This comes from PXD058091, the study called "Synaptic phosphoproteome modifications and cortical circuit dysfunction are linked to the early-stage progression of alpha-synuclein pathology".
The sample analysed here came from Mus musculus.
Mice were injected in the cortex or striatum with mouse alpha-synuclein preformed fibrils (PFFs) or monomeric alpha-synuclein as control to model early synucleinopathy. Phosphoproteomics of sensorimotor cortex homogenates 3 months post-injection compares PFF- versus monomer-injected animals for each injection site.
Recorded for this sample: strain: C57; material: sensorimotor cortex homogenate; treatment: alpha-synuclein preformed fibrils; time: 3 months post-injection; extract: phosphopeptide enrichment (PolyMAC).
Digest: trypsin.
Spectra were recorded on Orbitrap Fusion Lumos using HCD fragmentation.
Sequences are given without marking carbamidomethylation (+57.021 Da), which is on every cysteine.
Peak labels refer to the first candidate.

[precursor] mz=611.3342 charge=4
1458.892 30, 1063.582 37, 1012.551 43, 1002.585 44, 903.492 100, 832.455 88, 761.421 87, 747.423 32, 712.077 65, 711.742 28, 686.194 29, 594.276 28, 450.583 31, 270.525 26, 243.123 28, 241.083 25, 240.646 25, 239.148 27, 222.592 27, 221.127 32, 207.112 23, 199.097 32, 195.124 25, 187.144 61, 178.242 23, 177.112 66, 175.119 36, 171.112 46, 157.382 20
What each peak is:
171.11  b(2)
175.12  y(1)
747.42  y(14)++
761.42  y(7)
832.46  y(8)
903.49  y(9)
1002.59  y(10)
1012.55  y(20)++
Candidate sequences:
  VAFTGSTEVGHLIQVAAGSSNLKR (prob. 90%)
PTMs: none | Formula: C106H176N32O34 | Theoretical neutral mass: 2441.3027 Da | Matched intensity: 41% | Backbone bonds with an ion: 8 of 23 | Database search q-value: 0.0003 | Source protein: Aldehyde dehydrogenase, mitochondrial (Aldh2, P47738) | Position in protein: 260-283 | Precursor neutral mass: 2441.308 Da